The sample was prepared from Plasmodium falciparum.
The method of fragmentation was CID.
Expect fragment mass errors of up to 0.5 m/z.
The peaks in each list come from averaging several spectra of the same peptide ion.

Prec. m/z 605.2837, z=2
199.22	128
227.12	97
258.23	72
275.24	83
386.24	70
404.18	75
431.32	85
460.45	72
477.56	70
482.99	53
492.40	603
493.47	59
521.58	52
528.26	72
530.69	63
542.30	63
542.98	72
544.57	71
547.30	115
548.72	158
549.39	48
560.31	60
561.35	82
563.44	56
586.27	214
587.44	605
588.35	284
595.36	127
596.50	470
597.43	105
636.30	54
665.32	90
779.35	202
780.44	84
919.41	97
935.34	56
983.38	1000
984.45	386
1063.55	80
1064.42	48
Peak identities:
| m/z | ion |
|---|---|
| 275.24 | y(2) |
| 404.18 | y(3) |
| 665.32 | y(5) |
| 779.35 | y(6) |
| 983.38 | y(8) |
| 492.40 | y(8)(2+) |
| 548.72 | y(9)(2+) |
| 227.12 | b(2) |
| 431.32 | b(4) |
| 935.34 | b(8) |
| 1063.55 | b(9) |
| 258.23 | y(2)-NH3 |
| 386.24 | y(3)-H2O |
| 528.26 | b(5)-NH3 |
| 199.22 | a(2) |
| 596.50 | prec-H2O(2+) |
| 780.44 | y(6) 13C |
| 984.45 | y(8) 13C |
| 1064.42 | b(9) 13C |
Sequences that fit: {"LIGM(+15.99)NC(+57.02)TEQK": "very high, 99%"}
Elemental formula: C48H84N14O18S2
From protein: Enolase (ENO, Q8IJN7)
Position in protein: 79-88